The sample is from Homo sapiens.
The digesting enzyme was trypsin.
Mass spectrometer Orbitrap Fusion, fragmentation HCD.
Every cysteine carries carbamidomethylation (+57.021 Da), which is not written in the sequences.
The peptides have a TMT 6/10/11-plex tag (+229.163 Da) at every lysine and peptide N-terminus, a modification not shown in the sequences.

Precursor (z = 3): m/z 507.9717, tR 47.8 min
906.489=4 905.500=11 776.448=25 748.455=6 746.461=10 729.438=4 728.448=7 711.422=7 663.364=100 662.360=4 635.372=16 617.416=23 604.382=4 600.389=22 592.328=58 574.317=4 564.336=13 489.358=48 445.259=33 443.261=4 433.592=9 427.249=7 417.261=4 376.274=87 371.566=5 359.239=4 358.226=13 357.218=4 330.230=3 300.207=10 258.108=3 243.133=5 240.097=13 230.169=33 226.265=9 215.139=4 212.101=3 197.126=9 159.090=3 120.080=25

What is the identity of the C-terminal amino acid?
Lysine, written K.

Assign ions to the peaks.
{"663.364": "b4", "376.274": "y1", "592.328": "b3", "489.358": "y2", "445.259": "b2", "230.169": "intact tag", "120.080": "immonium F", "776.448": "b5", "617.416": "y3", "600.389": "y3-NH3", "635.372": "a4", "358.226": "b1", "564.336": "a3", "240.097": "internal EQ-H2O", "746.461": "y4", "728.448": "y4-H2O", "427.249": "b2-H2O", "748.455": "a5", "243.133": "internal LE", "574.317": "b3-H2O", "215.139": "internal LE-CO", "417.261": "a2", "729.438": "y4-NH3", "258.108": "internal EQ", "330.230": "a1"}

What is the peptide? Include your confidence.
QSFALEQLK - 99%

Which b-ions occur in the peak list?
b1, b2, b3, b4 and b5.

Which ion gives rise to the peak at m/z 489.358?
Peak m/z 489.358 -> y2: the last 2 residues (LK), charge 1+.